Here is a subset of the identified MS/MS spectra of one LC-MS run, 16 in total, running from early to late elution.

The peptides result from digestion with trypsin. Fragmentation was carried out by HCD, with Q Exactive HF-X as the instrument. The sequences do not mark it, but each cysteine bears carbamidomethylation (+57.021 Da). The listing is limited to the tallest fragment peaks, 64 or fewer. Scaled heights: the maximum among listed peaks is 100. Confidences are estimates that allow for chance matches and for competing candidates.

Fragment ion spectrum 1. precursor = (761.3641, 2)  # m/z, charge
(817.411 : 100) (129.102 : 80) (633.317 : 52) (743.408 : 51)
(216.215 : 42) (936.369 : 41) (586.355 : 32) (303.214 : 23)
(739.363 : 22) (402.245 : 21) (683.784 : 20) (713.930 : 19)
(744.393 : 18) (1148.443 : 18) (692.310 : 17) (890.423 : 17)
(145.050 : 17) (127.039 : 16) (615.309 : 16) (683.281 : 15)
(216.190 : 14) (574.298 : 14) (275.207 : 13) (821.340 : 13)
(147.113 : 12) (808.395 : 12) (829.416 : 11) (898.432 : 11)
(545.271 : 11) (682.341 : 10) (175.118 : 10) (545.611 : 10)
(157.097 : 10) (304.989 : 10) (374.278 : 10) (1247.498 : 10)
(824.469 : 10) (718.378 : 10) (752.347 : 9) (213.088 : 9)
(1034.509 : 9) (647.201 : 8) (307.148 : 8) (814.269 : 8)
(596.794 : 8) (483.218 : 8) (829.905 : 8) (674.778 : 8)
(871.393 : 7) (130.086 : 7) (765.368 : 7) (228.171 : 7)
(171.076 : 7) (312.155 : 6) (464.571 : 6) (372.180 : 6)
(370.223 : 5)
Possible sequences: {"EAGYREDDPDVKK": "90%"}
Modified residues: none | Molecular formula: C64H100N18O25 | Monoisotopic mass: 1520.7107 Da
Fragment annotation: y1 = 147.113; y2 = 275.207; y3 = 374.278; y5 = 586.355; b7 = 821.340; b8 = 936.369; b10 = 1148.443; y1-18 = 129.102; y1-17 = 130.086; precursor-18(2+) = 752.347

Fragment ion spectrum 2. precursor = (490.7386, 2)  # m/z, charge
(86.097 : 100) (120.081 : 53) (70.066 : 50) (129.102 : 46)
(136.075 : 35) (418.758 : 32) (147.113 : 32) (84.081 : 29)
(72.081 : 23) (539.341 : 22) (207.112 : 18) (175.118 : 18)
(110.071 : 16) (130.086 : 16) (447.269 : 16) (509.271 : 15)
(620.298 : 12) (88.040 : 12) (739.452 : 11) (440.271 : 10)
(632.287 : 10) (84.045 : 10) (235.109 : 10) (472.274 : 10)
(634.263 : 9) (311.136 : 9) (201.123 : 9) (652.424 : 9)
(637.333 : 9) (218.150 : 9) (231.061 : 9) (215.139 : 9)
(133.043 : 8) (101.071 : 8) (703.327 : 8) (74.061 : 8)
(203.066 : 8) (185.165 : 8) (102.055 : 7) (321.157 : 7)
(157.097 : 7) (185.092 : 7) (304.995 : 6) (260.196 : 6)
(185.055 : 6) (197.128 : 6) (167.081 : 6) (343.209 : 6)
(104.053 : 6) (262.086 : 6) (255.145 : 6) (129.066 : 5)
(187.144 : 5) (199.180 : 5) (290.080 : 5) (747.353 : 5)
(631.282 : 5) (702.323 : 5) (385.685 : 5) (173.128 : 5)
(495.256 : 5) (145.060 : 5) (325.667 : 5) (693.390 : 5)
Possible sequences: {"DDIQGYAAK": "99%"}
Modified residues: none | Molecular formula: C42H65N11O16 | Monoisotopic mass: 979.4611 Da
Fragment annotation: y1 = 147.113; y2 = 218.150; y5 = 509.271; y6 = 637.333; b2 = 231.061; y1-18 = 129.102; y1-17 = 130.086; y2-17 = 201.123; y6-17 = 620.298; a1 = 88.040; a2 = 203.066; Imm-Q-17 = 84.045; Imm-K-17 = 84.081; Imm-L/I = 86.097; Imm-Q = 101.071; Imm-Y = 136.075

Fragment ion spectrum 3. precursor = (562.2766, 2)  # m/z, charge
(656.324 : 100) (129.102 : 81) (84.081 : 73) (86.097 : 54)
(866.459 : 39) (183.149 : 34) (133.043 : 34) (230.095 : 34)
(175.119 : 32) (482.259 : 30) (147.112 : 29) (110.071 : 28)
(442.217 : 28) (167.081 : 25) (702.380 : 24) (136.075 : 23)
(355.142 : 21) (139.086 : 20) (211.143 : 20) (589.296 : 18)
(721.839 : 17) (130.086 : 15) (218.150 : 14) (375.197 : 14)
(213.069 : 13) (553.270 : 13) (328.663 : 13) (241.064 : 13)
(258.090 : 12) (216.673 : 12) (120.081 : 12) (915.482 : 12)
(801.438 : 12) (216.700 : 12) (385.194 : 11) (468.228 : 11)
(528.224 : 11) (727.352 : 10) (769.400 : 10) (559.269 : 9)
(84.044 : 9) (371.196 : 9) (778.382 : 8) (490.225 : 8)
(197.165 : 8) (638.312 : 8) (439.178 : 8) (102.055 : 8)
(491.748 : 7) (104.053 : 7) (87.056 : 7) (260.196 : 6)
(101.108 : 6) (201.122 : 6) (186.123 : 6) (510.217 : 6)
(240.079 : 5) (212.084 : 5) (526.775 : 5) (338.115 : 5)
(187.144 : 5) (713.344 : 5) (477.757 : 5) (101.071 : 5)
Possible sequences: {"CPPLPPDEAK": "99%"}
Modified residues: only the fixed ones | Molecular formula: C49H78N12O16S | Monoisotopic mass: 1122.5379 Da
Fragment annotation: y1 = 147.112; y2 = 218.150; y5 = 559.269; y6 = 656.324; y6(2+) = 328.663; y7 = 769.400; y8 = 866.459; y9(2+) = 482.259; b2 = 258.090; b3 = 355.142; b4 = 468.228; y1-18 = 129.102; y1-17 = 130.086; y2-17 = 201.122; y6-18 = 638.312; b2-18 = 240.079; a1 = 133.043; a2 = 230.095; precursor-18(2+) = 553.270; int PPDE = 439.178; int PPDEA = 510.217; Imm-E-18 = 84.044; Imm-K-17 = 84.081; Imm-L/I = 86.097; Imm-K = 101.108; Imm-E = 102.055

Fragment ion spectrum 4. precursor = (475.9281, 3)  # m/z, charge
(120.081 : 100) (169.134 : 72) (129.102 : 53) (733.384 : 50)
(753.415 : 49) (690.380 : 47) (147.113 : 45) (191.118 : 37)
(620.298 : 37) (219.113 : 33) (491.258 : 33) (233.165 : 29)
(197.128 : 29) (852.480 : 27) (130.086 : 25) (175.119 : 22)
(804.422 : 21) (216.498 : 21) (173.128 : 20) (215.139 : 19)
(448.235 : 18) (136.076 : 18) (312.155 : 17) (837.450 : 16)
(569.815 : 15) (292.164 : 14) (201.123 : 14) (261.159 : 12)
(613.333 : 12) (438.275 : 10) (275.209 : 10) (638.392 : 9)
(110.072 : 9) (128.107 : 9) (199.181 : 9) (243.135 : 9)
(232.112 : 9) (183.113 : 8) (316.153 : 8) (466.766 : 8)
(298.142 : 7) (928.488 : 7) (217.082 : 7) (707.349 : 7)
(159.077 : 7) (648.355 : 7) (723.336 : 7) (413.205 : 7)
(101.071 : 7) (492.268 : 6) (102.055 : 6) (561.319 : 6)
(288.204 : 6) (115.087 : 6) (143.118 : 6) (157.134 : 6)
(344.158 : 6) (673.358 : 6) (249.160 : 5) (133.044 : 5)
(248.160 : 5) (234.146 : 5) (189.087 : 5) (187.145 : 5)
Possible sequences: {"VTSPLTHNISGTAK": "90%"}
Modified residues: none | Molecular formula: C61H104N18O21 | Monoisotopic mass: 1424.7623 Da
Fragment annotation: y1 = 147.113; y7 = 690.380; y9 = 928.488; y11(2+) = 569.815; y12(2+) = 613.333; b2 = 201.123; y1-18 = 129.102; y1-17 = 130.086; y7-17 = 673.358; b2-18 = 183.113; a2 = 173.128; Imm-H = 110.072

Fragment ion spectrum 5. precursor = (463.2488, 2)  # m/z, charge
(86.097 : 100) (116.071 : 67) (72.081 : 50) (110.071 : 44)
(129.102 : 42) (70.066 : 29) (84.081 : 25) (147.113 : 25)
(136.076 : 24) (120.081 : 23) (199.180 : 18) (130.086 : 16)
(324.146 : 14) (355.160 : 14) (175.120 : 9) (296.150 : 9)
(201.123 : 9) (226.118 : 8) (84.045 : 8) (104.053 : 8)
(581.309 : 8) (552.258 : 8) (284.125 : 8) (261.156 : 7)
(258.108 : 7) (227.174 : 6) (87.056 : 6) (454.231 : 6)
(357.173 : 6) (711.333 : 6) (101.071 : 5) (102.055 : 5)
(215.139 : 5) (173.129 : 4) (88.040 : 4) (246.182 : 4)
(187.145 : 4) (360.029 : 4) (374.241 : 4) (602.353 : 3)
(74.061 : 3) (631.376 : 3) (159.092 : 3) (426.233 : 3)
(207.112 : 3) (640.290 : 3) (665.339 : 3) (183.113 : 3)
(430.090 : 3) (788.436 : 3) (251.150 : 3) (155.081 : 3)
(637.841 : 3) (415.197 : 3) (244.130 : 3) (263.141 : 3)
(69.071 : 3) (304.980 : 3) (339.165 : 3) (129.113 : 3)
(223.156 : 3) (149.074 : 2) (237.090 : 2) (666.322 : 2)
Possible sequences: {"HWLDLNK": "98%"}
Modified residues: none | Molecular formula: C43H64N12O11 | Monoisotopic mass: 924.4818 Da
Fragment annotation: y1 = 147.113; y2 = 261.156; y3 = 374.241; y5 = 602.353; y6 = 788.436; b2 = 324.146; b4 = 552.258; b5 = 665.339; y1-18 = 129.102; y1-17 = 130.086; y2-17 = 244.130; a2 = 296.150; int WLD = 415.197; Imm-K-17 = 84.081; Imm-L/I = 86.097; Imm-N = 87.056; Imm-D = 88.040; Imm-H = 110.071; Imm-W = 159.092

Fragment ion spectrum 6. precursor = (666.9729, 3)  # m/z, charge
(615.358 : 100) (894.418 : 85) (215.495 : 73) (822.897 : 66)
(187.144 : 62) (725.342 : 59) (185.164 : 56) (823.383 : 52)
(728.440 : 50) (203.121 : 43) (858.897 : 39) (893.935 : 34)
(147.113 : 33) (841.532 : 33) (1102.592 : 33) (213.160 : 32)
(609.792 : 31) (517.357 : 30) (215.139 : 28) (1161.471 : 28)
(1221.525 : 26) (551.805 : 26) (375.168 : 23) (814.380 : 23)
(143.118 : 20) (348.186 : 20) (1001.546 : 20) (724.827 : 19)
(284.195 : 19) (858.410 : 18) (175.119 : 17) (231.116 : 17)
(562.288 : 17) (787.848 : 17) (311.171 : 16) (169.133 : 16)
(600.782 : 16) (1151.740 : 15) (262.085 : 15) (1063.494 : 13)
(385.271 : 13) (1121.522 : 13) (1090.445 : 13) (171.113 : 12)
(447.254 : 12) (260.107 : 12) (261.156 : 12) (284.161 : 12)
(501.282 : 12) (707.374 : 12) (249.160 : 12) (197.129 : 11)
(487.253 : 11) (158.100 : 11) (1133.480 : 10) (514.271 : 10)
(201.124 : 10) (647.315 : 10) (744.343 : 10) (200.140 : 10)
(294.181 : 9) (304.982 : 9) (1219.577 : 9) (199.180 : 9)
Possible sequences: {"GLYGEHSDSSGAIYDVSNK": "90%"}
Modified residues: none | Molecular formula: C85H127N23O33 | Monoisotopic mass: 1997.8967 Da
Fragment annotation: y1 = 147.113; y2 = 261.156; y3 = 348.186; y4 = 447.254; y5 = 562.288; y6 = 725.342; b2 = 171.113; b7 = 744.343; b11 = 1090.445; b12 = 1161.471; a2 = 143.118; a12 = 1133.480

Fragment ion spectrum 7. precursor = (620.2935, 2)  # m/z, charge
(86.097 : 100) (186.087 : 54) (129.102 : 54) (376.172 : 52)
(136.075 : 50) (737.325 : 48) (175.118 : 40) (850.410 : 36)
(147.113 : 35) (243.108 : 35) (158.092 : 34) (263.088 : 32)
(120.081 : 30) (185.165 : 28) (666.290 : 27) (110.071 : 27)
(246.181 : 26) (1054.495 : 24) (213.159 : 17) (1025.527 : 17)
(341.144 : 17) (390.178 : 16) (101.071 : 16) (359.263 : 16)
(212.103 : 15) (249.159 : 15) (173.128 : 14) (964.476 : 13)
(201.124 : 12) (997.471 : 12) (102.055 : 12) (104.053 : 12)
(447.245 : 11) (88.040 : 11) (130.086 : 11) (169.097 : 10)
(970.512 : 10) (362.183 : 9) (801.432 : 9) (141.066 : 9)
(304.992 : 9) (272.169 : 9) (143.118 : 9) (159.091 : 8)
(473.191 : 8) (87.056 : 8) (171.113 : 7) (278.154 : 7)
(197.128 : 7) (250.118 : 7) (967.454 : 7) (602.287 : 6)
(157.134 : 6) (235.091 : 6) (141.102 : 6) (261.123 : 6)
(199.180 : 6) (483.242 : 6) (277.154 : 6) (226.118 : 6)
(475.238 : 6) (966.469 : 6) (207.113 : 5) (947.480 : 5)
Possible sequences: {"NAGFIASTGMDR": "99%"}
Modified residues: none | Molecular formula: C51H82N16O18S | Monoisotopic mass: 1238.5714 Da
Fragment annotation: y1 = 175.118; y6 = 666.290; y7 = 737.325; y8 = 850.410; y9 = 997.471; y10 = 1054.495; b2 = 186.087; b3 = 243.108; b4 = 390.178; a1 = 87.056; a2 = 158.092; a4 = 362.183; Imm-L/I = 86.097; Imm-D = 88.040; Imm-M = 104.053; Imm-F = 120.081

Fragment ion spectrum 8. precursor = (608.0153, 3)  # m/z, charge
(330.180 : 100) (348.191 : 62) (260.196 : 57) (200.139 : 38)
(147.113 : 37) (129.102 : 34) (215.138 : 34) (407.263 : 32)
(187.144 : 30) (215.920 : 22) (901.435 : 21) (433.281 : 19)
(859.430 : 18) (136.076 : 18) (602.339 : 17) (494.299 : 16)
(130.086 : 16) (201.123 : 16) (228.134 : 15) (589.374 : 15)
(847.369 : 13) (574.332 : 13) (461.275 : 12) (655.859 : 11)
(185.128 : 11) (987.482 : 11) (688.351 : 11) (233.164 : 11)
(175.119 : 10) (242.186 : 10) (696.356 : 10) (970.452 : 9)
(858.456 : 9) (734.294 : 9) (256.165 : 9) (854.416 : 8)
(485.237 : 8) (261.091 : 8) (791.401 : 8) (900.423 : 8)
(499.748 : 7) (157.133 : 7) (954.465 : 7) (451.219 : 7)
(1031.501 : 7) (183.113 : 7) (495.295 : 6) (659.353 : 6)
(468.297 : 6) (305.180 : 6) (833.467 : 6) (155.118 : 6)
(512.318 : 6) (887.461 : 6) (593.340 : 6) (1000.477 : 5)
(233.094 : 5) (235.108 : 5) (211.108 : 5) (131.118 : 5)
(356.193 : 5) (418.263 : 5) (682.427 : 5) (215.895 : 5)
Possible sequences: {"RLLELGPRPDVATQTR": "90%"}
Modified residues: none | Molecular formula: C78H136N26O24 | Monoisotopic mass: 1821.0221 Da
Fragment annotation: y1 = 175.119; y8 = 887.461; y12(2+) = 655.859; y15(2+) = 833.467; b4 = 512.318; b6 = 682.427; b8(2+) = 468.297; b10(2+) = 574.332; b4-18 = 494.299; b4-17 = 495.295; precursor-17(3+) = 602.339

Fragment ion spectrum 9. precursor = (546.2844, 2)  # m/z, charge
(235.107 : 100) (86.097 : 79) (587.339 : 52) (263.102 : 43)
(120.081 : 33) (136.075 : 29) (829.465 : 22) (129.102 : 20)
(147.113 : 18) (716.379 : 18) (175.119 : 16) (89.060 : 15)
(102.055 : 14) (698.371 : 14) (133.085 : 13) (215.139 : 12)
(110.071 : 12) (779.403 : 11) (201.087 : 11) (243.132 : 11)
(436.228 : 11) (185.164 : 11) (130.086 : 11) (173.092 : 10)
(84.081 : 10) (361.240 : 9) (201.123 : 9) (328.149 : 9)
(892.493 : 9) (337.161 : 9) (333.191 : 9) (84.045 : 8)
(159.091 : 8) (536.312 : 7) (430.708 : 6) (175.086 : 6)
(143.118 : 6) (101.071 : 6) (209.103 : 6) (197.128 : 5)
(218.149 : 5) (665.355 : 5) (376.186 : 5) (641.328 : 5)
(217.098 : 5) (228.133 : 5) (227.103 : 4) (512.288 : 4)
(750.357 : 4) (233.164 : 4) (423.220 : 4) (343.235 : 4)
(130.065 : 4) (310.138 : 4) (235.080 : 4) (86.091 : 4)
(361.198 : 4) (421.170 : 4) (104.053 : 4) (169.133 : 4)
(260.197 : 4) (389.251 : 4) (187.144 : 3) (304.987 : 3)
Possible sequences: {"DFLEPETIK": "99%"}
Modified residues: none | Molecular formula: C50H78N10O17 | Monoisotopic mass: 1090.5546 Da
Fragment annotation: y1 = 147.113; y2 = 260.197; y3 = 361.240; y5 = 587.339; y6 = 716.379; y7 = 829.465; b2 = 263.102; b3 = 376.186; y1-18 = 129.102; y1-17 = 130.086; y3-18 = 343.235; y6-18 = 698.371; a2 = 235.107; int TI-28 = 187.144; int TI-18 = 197.128; int TI = 215.139; int EP = 227.103; int LE = 243.132; int PET-18 = 310.138; int PET = 328.149; Imm-E-18 = 84.045; Imm-K-17 = 84.081; Imm-L/I = 86.097; Imm-E = 102.055; Imm-F = 120.081
Another precursor seems to contribute: AHQVVEDGYEFFAK (3+), giving b2 = 209.103; y2 = 218.149; b3 = 337.161; b4 = 436.228; y4 = 512.288; y5 = 641.328

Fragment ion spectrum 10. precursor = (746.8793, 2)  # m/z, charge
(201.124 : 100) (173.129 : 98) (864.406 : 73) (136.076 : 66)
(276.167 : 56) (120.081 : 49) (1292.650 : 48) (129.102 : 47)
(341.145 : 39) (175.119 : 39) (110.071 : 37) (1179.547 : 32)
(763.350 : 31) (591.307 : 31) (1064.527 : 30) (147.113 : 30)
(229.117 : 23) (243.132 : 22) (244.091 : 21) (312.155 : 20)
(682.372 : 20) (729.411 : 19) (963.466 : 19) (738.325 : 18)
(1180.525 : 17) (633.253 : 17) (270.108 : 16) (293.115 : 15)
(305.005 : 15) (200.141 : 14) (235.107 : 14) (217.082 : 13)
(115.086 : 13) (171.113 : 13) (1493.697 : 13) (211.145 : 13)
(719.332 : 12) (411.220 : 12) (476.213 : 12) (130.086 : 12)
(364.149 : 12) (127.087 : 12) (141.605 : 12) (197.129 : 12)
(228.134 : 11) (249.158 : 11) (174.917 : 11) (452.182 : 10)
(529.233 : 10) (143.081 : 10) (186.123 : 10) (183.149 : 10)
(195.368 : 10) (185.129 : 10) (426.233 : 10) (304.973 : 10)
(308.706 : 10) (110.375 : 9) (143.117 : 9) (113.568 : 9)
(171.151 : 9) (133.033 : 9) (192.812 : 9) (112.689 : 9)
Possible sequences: {"TVLDTVTGDLSDTR": "99%"}
Modified residues: none | Molecular formula: C61H105N17O26 | Monoisotopic mass: 1491.7417 Da
Fragment annotation: y1 = 175.119; y2 = 276.167; y5 = 591.307; y7 = 763.350; y8 = 864.406; y9 = 963.466; y10 = 1064.527; y11 = 1179.547; y12 = 1292.650; b2 = 201.124; b4-18 = 411.220; a2 = 173.129

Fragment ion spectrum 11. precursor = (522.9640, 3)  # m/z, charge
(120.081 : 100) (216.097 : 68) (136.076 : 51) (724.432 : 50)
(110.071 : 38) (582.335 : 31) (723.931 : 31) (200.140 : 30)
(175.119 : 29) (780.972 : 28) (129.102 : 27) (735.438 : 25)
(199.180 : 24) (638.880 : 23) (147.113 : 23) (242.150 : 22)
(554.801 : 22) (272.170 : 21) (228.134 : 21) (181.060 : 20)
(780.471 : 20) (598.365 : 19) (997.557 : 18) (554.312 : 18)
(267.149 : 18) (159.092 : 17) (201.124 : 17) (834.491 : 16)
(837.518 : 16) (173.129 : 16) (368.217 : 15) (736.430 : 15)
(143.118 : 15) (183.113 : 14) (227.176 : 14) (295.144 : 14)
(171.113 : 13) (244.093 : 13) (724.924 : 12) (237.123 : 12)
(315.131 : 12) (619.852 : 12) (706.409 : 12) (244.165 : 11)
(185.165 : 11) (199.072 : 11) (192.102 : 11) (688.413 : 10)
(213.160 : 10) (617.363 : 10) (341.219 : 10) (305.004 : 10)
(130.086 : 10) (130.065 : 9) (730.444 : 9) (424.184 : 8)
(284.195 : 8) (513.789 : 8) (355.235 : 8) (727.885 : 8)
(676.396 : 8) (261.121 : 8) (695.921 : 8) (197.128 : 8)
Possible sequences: {"SQLLQYVHNLVPR": "99%"}
Modified residues: none | Molecular formula: C71H115N21O19 | Monoisotopic mass: 1565.8678 Da
Fragment annotation: y1 = 175.119; y2 = 272.170; y5 = 598.365; y6(2+) = 368.217; y7 = 834.491; y8 = 997.557; y10(2+) = 619.852; y11(2+) = 676.396; b2 = 216.097; y9-17(2+) = 554.801; b2-17 = 199.072; int QLL = 355.235; Imm-H = 110.071; Imm-Y = 136.076

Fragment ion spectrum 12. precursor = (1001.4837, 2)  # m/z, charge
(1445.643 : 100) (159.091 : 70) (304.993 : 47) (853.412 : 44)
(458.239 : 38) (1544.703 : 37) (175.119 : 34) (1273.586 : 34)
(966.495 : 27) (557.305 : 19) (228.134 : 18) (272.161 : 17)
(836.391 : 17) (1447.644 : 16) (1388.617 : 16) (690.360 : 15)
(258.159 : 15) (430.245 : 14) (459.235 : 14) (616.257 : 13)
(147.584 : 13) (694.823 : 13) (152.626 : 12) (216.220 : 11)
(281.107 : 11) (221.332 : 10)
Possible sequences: {"TGLWVGDCFIYTNSVNR": "99%"}
Modified residues: only the fixed ones | Molecular formula: C89H132N24O27S | Monoisotopic mass: 2000.9414 Da
Fragment annotation: y1 = 175.119; y6 = 690.360; y7 = 853.412; y8 = 966.495; y10 = 1273.586; y11 = 1388.617; y11(2+) = 694.823; y12 = 1445.643; y13 = 1544.703; b3 = 272.161; b4 = 458.239; b5 = 557.305; y7-17 = 836.391; a4 = 430.245; Imm-W = 159.091

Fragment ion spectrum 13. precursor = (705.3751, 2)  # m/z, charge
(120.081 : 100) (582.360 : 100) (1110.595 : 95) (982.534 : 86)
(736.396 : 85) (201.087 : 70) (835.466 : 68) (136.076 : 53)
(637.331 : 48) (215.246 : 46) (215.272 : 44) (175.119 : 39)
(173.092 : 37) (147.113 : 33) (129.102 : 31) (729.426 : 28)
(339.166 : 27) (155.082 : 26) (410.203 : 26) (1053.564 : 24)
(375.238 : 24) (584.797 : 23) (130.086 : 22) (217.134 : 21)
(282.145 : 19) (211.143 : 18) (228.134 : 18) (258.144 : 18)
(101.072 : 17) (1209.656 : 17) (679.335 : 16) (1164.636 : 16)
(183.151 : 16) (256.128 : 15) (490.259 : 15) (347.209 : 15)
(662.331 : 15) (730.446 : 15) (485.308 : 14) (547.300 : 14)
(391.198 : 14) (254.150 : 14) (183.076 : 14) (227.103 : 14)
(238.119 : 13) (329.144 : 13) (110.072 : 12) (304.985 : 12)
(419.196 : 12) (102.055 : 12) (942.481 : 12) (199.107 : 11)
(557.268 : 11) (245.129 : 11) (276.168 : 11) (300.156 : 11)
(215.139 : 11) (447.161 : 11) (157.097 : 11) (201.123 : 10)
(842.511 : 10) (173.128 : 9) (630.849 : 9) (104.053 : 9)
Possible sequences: {"EAVGAFVVFDVTR": "99%"}
Modified residues: none | Molecular formula: C65H100N16O19 | Monoisotopic mass: 1408.7351 Da
Fragment annotation: y1 = 175.119; y2 = 276.168; y3 = 375.238; y4 = 490.259; y5 = 637.331; y6 = 736.396; y7 = 835.466; y8 = 982.534; y9 = 1053.564; y10 = 1110.595; y11 = 1209.656; b2 = 201.087; b3 = 300.156; b2-18 = 183.076; b3-18 = 282.145; b4-18 = 339.166; b5-18 = 410.203; b6-18 = 557.268; a1 = 102.055; a2 = 173.092; int VG-28 = 129.102; int VG = 157.097; int VT-28 = 173.128; int VT = 201.123; int AVG = 228.134; Imm-F = 120.081

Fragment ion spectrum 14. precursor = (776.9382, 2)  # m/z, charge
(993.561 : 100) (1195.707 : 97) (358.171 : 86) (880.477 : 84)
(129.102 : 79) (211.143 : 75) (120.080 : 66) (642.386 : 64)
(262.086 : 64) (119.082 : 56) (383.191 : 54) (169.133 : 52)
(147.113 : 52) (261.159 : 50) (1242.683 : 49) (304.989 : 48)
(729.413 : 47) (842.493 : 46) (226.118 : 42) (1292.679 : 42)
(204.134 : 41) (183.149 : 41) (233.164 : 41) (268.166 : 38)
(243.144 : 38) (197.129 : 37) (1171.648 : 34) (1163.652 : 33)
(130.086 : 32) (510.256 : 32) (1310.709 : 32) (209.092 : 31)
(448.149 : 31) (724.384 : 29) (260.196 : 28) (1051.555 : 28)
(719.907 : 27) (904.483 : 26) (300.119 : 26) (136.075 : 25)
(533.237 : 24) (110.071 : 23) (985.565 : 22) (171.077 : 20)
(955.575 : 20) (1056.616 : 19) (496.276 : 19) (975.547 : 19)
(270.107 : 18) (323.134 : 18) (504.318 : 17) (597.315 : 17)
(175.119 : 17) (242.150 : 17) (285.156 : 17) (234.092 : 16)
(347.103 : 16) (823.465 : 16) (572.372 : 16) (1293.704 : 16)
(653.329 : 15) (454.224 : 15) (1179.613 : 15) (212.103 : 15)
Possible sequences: {"NKDPINEAVAALLGK": "99%"}
Modified residues: none | Molecular formula: C68H117N19O22 | Monoisotopic mass: 1551.8621 Da
Fragment annotation: y1 = 147.113; y2 = 204.134; y6 = 572.372; y10 = 985.565; y12 = 1195.707; y13 = 1310.709; y14(2+) = 719.907; b2 = 243.144; b3 = 358.171; y1-18 = 129.102; y1-17 = 130.086; y13-17 = 1293.704; b2-17 = 226.118; int AVA = 242.150

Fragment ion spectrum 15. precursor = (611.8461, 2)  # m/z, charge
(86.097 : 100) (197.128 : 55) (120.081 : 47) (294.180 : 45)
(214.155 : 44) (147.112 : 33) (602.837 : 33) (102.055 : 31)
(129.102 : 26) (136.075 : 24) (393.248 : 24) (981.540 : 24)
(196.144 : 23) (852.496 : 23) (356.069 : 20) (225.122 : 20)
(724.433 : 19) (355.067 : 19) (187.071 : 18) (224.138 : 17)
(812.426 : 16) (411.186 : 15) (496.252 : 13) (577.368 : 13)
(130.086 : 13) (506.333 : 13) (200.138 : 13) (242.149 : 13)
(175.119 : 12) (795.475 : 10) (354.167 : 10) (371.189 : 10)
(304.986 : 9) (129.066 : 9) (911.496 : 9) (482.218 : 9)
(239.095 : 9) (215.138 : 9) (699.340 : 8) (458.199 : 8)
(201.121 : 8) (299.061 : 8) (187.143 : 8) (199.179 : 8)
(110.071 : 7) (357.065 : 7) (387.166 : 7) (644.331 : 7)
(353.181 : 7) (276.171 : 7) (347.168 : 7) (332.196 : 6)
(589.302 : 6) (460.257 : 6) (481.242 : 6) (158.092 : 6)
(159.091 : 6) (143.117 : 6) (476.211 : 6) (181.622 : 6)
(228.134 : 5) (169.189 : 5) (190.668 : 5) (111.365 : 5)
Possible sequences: {"QLEGAFALVFK": "99%"}
Modified residues: none | Molecular formula: C59H91N13O15 | Monoisotopic mass: 1221.6758 Da
Fragment annotation: y1 = 147.112; y2 = 294.180; y3 = 393.248; y4 = 506.333; y5 = 577.368; y6 = 724.433; y7 = 795.475; y8 = 852.496; y9 = 981.540; b2 = 242.149; b3 = 371.189; y1-18 = 129.102; y1-17 = 130.086; y2-18 = 276.171; b2-18 = 224.138; b2-17 = 225.122; b3-18 = 353.181; b3-17 = 354.167; b4-17 = 411.186; b5-18 = 481.242; b5-17 = 482.218; b7-18 = 699.340; b8-18 = 812.426; b9-18 = 911.496; a2 = 214.155; precursor-18(2+) = 602.837; int GA = 129.066; int EG = 187.071; int FAL = 332.196; int GAFA = 347.168; Imm-L/I = 86.097; Imm-E = 102.055; Imm-F = 120.081

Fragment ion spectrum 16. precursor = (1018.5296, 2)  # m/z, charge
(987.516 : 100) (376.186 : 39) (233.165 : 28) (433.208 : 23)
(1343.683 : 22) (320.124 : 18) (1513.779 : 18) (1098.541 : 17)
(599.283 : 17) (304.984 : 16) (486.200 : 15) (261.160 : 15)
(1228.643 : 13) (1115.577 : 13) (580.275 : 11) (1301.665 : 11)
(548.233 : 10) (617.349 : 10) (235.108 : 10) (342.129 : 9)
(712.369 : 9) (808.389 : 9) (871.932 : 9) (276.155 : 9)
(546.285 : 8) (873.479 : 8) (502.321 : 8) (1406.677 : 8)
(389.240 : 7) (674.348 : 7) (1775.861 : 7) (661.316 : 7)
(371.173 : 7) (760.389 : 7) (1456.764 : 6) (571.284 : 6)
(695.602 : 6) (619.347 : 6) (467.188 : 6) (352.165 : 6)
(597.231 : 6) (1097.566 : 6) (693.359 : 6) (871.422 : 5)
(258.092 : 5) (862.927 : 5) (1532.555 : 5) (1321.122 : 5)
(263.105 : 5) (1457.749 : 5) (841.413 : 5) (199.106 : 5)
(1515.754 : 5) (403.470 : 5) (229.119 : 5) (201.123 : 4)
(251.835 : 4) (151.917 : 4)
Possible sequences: {"FIDFGLDLQPCIDLIEK": "99%"}
Modified residues: only the fixed ones | Molecular formula: C94H146N20O28S | Monoisotopic mass: 2035.0336 Da
Fragment annotation: y2 = 276.155; y3 = 389.240; y4 = 502.321; y5 = 617.349; y8 = 987.516; y9 = 1115.577; y10 = 1228.643; y11 = 1343.683; y12 = 1456.764; y13 = 1513.779; y15 = 1775.861; b2 = 261.160; b3 = 376.186; b5 = 580.275; b6 = 693.359; b7 = 808.389; y9-18 = 1097.566; y9-17 = 1098.541; a2 = 233.165; int ID-28 = 201.123; int ID = 229.119; int PC = 258.092; int DFG = 320.124; int PCI = 371.173; int IDFG = 433.208; int PCID = 486.200; int PCIDL = 599.283; int PCIDLI = 712.369